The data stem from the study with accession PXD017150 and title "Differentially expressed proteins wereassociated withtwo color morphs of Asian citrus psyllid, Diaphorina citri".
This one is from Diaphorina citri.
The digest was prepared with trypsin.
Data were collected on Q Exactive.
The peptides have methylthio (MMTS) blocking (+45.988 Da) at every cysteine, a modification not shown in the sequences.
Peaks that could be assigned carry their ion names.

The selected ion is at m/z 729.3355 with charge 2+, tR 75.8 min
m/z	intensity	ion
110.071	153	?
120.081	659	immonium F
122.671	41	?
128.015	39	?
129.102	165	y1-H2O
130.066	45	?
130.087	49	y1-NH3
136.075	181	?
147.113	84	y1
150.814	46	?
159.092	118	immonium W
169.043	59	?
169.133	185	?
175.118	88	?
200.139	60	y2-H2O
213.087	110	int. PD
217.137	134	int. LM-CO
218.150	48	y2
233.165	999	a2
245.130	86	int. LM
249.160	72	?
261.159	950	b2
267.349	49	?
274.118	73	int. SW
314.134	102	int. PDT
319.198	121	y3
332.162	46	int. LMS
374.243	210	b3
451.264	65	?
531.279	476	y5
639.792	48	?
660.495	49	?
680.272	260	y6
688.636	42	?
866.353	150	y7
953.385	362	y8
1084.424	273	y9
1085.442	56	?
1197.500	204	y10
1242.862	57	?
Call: LFLMSWCPDTAK [almost certain, 99%]
Theoretical neutral mass: 1456.6553 Da
Mass error: +0.8 ppm
Share of listed intensity explained: 82%
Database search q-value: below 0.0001
Source protein: Cofilin/actin-depolymerizing factor homolog isoform X1 (LOC103509384, A0A1S3D1A8)
Protein positions: 89-100
Precursor neutral mass: 1456.656 Da
Stretches of unproven order: L1-F2, P8-D9